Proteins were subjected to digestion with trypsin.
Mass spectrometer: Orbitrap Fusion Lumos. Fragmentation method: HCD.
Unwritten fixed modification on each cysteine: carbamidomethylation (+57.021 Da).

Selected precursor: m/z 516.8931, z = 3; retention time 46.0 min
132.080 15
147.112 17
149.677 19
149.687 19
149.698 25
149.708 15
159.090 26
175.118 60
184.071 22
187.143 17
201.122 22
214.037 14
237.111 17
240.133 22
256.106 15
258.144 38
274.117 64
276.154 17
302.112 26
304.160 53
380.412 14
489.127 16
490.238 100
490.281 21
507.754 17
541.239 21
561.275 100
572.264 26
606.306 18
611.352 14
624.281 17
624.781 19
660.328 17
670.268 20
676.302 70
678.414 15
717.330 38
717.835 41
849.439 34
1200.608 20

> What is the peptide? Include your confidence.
{"DWKEEGQDAWER": "99%"}

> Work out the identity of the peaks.
490.238 y3, 561.275 y4, 676.302 y5, 274.117 a2, 175.118 y1, 304.160 y2, 258.144 internal KE, 302.112 b2, 159.090 imm. W, 240.133 internal KE-H2O, 541.239 b4-H2O, 624.781 y10^2 13C, 237.111 y3-NH3^2, 624.281 y10^2